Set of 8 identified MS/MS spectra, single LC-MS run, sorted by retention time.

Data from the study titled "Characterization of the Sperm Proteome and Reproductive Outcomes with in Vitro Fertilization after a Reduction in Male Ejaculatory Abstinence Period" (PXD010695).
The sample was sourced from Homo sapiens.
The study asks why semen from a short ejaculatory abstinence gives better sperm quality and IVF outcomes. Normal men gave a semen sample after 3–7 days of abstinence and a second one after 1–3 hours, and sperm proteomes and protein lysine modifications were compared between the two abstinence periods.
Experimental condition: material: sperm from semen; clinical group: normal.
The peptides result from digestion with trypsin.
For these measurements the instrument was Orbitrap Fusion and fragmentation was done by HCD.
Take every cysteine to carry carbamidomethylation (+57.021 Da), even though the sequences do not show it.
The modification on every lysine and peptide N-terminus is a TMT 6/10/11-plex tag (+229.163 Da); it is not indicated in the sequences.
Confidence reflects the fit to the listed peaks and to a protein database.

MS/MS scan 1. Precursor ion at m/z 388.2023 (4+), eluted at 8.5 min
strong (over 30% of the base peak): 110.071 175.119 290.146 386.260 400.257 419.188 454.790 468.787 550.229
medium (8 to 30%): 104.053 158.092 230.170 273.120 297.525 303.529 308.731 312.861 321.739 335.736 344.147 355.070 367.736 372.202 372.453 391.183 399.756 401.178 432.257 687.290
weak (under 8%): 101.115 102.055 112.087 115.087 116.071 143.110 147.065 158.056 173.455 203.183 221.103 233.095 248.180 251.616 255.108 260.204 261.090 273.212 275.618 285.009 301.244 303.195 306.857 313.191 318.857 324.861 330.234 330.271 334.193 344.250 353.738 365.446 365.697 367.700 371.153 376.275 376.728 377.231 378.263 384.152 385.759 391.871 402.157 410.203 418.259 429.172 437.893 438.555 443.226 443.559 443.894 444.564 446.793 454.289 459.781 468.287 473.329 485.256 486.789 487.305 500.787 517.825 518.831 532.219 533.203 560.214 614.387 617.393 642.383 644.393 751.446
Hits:
  M[+15.9949]KEHMEDR (confident)
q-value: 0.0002 | Species: Homo sapiens
Peak assignments: imm H = 110.07, y4 = 550.23, y3 = 419.19, y1 = 175.12, y2 = 290.15, parent-CH4SO++++ M+1 = 372.45, whole tag = 230.17, parent-CH4SO++++ = 372.20, imm M = 104.05, b3++ = 432.26, y3-H2O = 401.18, y5 = 687.29, y5++ = 344.15, y2-NH3 = 273.12, y1-NH3 = 158.09, b2++ = 367.74, b4++ = 500.79, imm E = 102.06, imm R-NH3 = 112.09, y7+++ = 391.87, y4-NH3 = 533.20, y4++ = 275.62, y4-H2O = 532.22, b4+++ = 334.19

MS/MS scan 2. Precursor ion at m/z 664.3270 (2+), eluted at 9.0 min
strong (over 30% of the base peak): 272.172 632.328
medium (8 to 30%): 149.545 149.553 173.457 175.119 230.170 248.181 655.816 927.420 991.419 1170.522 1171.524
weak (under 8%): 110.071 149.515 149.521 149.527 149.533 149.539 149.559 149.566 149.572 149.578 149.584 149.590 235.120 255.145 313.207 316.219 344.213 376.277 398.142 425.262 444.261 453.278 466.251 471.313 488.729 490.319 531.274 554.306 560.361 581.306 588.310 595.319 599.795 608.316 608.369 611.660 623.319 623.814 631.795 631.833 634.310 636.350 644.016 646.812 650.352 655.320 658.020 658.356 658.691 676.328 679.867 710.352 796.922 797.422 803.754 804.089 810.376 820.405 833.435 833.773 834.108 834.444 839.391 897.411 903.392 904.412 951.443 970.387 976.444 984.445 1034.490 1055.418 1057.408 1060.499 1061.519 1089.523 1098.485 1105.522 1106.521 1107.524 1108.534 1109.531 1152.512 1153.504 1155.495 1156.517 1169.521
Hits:
  M[+15.9949]MHEEHLR (probable)
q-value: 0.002 | Species: Homo sapiens
Peak assignments: parent-CH4SO++ = 632.33, whole tag = 230.17, y1 = 175.12, parent-NH3++ = 655.82, b5-CH4SO = 839.39, y3 = 425.26, parent-H2O++ = 655.32, imm H = 110.07, y6 = 820.41, y4 = 554.31, b5 = 903.39, b4-CH4SO = 710.35, y7 = 951.44, b3-CH4SO = 581.31

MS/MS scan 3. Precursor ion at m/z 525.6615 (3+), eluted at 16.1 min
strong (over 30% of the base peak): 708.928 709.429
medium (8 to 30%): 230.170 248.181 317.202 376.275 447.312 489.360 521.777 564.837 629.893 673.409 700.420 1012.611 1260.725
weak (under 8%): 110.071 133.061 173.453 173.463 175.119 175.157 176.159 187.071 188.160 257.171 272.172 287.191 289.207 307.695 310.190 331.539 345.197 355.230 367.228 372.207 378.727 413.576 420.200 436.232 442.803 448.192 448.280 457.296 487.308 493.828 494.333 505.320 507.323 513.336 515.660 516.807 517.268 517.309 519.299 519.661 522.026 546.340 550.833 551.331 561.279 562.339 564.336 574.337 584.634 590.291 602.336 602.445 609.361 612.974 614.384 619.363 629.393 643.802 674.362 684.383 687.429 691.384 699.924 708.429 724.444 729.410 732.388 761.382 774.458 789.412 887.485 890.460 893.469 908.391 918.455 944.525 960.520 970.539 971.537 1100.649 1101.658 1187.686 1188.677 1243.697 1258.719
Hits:
  SPLKEDAK (confident)
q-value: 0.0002 | Species: Homo sapiens
Peak assignments: whole tag = 230.17, b6++ = 564.84, y7++ = 629.89, y2 = 447.31, y1 = 376.28, b1 = 317.20, a1 = 289.21, parent-H2O+++ = 519.66, y3 = 562.34, b5++ = 507.32, y4 = 691.38, b4++ = 442.80, y4-NH3 = 674.36

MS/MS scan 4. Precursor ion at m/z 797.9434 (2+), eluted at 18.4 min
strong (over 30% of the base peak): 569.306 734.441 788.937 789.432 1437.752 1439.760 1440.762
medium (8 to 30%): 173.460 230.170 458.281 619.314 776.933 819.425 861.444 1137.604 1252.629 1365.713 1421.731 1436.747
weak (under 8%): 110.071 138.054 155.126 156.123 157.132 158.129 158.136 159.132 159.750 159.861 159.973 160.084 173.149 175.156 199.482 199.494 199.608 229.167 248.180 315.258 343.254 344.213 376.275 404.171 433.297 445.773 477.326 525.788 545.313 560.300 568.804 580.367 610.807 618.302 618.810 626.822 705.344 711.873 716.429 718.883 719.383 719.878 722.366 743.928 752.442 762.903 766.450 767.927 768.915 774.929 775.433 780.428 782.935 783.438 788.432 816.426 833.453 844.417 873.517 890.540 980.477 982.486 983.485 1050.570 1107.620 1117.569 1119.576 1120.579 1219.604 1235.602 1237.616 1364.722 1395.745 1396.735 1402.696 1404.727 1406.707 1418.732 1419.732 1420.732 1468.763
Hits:
  LDSCRPGFGK (confident)
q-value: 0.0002 | Species: Homo sapiens
Peak assignments: parent-NH3++ = 789.43, y8++ = 569.31, y5 = 734.44, parent-H2O++ = 788.94, whole tag = 230.17, b2 = 458.28, y8 = 1137.60, b5 = 861.44, y9 = 1252.63, b1 = 343.25, y1 = 376.28, a1 = 315.26, y2 = 433.30, b3 = 545.31, a5 = 833.45, y9-NH3 = 1235.60, y8-NH3 = 1120.58, y9++ = 626.82, b9 = 1219.60, b5-NH3 = 844.42, b4 = 705.34, y7++ = 525.79, y9-NH3++ = 618.30, y6-NH3 = 873.52, y7 = 1050.57, y6 = 890.54, y6++ = 445.77, y3 = 580.37, y8-H2O++ = 560.30, internal-SCR = 404.17

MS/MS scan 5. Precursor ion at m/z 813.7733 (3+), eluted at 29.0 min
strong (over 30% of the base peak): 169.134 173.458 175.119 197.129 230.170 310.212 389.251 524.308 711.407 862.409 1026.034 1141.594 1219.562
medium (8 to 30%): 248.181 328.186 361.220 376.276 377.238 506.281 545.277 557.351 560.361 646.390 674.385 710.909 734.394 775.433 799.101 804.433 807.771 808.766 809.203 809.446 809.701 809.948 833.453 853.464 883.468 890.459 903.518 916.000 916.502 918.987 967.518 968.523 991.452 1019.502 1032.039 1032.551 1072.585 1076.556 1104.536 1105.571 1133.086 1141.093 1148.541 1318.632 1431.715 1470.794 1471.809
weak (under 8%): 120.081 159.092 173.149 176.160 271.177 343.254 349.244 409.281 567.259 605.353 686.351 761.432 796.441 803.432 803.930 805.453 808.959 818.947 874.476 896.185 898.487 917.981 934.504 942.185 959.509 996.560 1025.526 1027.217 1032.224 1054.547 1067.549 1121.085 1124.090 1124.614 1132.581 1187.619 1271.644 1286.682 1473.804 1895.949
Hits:
  FEVEVTKEESEAVDTLR (confident)
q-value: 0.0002 | Species: Homo sapiens
Peak assignments: y3 = 389.25, b14++ = 1026.03, whole tag = 230.17, y1 = 175.12, b12++ = 918.99, b11++ = 883.47, b10-H2O++ = 809.95, b13++ = 968.52, parent-H2O+++ = 807.77, b6-H2O = 916.50, b2 = 506.28, b4 = 734.39, y15++ = 967.52, y8 = 890.46, b9++ = 775.43, y16++ = 1032.04, b7++ = 646.39, internal-VEV = 328.19, b8++ = 710.91, y10 = 1148.54, b15++ = 1076.56, y12++ M+1 = 804.43, y6 = 674.39, b1 = 377.24, y13++ = 853.46, y9 = 1019.50, b13-H2O++ = 959.51, b3 = 605.35, b15-H2O++ = 1067.55, y14++ = 917.98, imm F = 120.08, y12++ = 803.93, a1 = 349.24, b10++ = 818.95, y2-NH3 = 271.18, b16-H2O++ = 1124.09, b6 = 934.50, y7 = 803.43

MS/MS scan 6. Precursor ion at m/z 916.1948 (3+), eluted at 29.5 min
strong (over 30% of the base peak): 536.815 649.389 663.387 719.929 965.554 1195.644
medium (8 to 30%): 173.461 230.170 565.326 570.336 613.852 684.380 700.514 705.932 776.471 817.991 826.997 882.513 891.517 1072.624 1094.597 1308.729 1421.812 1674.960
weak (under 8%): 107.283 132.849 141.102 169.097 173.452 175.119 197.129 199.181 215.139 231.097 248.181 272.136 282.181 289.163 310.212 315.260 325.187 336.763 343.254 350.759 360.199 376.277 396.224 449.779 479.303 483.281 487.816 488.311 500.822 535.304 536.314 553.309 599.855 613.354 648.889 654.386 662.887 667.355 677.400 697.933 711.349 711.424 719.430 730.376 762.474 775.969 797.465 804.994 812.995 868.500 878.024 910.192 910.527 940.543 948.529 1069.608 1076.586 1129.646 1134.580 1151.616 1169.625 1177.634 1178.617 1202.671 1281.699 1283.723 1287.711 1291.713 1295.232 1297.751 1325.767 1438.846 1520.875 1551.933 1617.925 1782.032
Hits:
  LKPCDGPVLITEPALNPLANR (confident)
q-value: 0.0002 | Species: Homo sapiens
Peak assignments: y9 = 965.55, b9++ = 719.93, b8++ = 663.39, b5++ = 536.82, y11 = 1195.64, b10++ = 776.47, y12 = 1308.73, y10 = 1094.60, b6++ = 565.33, b7++ = 613.85, y5 = 570.34, b11-H2O++ = 817.99, y13 = 1421.81, y16 = 1674.96, whole tag = 230.17, b12++ = 891.52, b5 = 1072.62, b2 = 700.51, y6 = 684.38, b11++ = 827.00, b12-H2O++ = 882.51, b6 = 1129.65, y7 = 797.47, y8 = 868.50, y9++ = 483.28, b9 = 1438.85, b2++ = 350.76, b1 = 343.25, b8 = 1325.77, internal-PALN = 396.22, y1 = 175.12, parent-NH3+++ = 910.53, y9-NH3 = 948.53, b10 = 1551.93, b8-H2O++ = 654.39, internal-PA = 169.10, y14 = 1520.88, y5-NH3 = 553.31, b12 = 1782.03, internal-PV = 197.13, y6-NH3 = 667.36, y3 = 360.20, internal-PAL = 282.18, a1 = 315.26, y15 = 1617.93, y20++ = 1202.67, parent-H2O+++ = 910.19, internal-TE = 231.10, y2 = 289.16, internal-PVL = 310.21, y12-NH3 = 1291.71, internal-PA-CO = 141.10, y11-NH3 = 1178.62, y10-H2O = 1076.59, b4++ = 479.30, internal-IT = 215.14, y11-H2O = 1177.63, y2-NH3 = 272.14, internal-KPCD = 730.38, internal-LNP = 325.19

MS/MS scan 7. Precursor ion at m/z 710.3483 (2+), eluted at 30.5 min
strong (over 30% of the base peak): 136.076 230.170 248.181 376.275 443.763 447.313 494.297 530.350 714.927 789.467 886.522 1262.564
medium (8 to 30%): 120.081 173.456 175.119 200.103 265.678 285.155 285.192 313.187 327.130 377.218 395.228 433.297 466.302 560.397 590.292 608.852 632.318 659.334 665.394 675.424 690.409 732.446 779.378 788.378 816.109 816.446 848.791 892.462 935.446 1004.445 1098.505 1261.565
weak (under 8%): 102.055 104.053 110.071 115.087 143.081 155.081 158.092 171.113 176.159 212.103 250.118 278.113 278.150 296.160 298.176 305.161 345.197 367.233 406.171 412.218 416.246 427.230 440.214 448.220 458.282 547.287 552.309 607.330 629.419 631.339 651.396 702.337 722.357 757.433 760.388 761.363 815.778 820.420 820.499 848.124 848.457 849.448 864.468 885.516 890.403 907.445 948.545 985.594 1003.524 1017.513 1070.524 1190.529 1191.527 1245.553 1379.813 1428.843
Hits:
  WNEEFYFR (confident)
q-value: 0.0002 | Species: Homo sapiens
Peak assignments: whole tag = 230.17, imm Y = 136.08, b5 = 935.45, imm F = 120.08, b4 = 788.38, y1 = 175.12, y7 = 1004.45, b6 = 1098.51, y4 = 632.32, b3 = 659.33, y2-NH3 = 305.16, y5 = 761.36, b1 = 416.25, a5 = 907.45, y1-NH3 = 158.09, y6 = 890.40, imm E = 102.06, a3 = 631.34

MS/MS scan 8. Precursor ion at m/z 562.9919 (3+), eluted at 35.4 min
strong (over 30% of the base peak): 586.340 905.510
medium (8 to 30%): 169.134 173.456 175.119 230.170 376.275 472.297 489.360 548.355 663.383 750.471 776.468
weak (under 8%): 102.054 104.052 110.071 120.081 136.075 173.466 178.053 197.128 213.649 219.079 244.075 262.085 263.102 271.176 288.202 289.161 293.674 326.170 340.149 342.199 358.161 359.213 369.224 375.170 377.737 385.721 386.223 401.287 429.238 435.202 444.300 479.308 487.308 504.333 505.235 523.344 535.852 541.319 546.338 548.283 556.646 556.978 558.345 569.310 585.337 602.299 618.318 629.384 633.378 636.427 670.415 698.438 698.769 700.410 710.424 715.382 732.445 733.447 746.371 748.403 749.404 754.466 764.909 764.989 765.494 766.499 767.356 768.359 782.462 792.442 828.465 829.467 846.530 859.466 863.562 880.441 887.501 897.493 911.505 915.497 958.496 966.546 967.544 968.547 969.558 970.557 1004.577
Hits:
  ELNPVELDFLLR (confident)
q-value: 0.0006 | Species: Homo sapiens
Peak assignments: b3 = 586.34, y7 = 905.51, y4 = 548.36, y6 = 776.47, y5 = 663.38, whole tag = 230.17, b2 = 472.30, internal-PV-CO = 169.13, y1 = 175.12, y7-H2O = 887.50, b1 = 359.21, imm F = 120.08, b6 = 911.51, y8 = 1004.58, b5 = 782.46, imm E = 102.05, a3 = 558.35, y2 = 288.20, y3 = 401.29, a5 = 754.47, internal-PV = 197.13, internal-PVE = 326.17, internal-ELD-H2O = 340.15, internal-ELD = 358.16, internal-DF = 263.10, a2 = 444.30, y2-NH3 = 271.18, b3-NH3 = 569.31
Likely co-fragmented peptide: EQDLLSHEQK [z=3] - y1 = 376.28, y2 = 504.33, b3 = 602.30, y3 = 633.38, b4 = 715.38, b5 = 828.47, b6 = 915.50, y6 = 970.56